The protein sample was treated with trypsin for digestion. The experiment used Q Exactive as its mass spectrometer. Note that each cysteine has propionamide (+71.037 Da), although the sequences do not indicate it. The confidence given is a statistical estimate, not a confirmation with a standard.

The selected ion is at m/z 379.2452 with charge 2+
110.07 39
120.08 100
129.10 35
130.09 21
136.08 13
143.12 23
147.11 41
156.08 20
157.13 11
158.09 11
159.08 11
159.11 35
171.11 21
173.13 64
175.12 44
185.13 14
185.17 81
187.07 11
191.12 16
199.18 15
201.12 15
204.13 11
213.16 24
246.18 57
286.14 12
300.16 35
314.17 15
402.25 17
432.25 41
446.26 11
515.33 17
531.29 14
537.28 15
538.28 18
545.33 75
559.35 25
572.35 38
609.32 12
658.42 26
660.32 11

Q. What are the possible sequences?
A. VLIGEVK
Assignment confidence: confident

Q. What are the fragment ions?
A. a(2) = 185.17, y(5) = 545.33, y(2) = 246.18, y(4) = 432.25, y(1) = 147.11, y(1)-H2O = 129.10, internal IGE = 300.16, y(6) = 658.42, b(2) = 213.16, y(1)-NH3 = 130.09, internal GEV = 286.14

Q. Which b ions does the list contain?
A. b2.

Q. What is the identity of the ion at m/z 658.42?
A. m/z 658.42 is labelled y(6), which refers to the last 6 residues (LIGEVK), charge 1+.

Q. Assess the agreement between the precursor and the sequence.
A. From the calculated m/z, 379.2445, an error of +1.7 ppm follows.

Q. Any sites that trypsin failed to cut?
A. No.